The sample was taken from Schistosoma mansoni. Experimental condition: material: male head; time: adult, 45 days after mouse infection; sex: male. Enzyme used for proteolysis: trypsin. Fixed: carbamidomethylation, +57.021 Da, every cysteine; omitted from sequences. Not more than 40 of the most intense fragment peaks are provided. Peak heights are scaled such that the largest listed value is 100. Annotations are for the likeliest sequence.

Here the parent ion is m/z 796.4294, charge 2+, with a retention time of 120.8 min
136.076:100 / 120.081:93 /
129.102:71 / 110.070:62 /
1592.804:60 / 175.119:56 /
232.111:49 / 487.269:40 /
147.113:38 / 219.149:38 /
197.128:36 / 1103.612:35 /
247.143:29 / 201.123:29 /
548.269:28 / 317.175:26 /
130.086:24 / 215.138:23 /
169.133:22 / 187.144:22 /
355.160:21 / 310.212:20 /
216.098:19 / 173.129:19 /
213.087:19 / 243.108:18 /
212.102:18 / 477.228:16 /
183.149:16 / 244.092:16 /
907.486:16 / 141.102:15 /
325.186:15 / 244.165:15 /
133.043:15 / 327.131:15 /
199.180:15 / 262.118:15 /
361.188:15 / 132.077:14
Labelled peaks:
m/z 120.08: imm F
m/z 129.10: y1-H2O
m/z 130.09: y1-NH3
m/z 147.11: y1
m/z 219.15: a2
m/z 247.14: b2
m/z 310.21: internal PVL
m/z 325.19: internal QPV
m/z 361.19: b3
m/z 477.23: y5
m/z 548.27: y6
m/z 907.49: y9
m/z 1103.61: y11
Possible peptides:
  VFNQPVLFVAASDGK (0.98)
Modifications: none | Elemental formula: C74H114N18O21 | Monoisotopic mass: 1590.8406 Da | Precursor mass error: +2.3 ppm | Backbone bonds with an ion: 7 of 14 | Residues the ladder does not order: V1-F2, P5-V6, L7-V9, A11-G14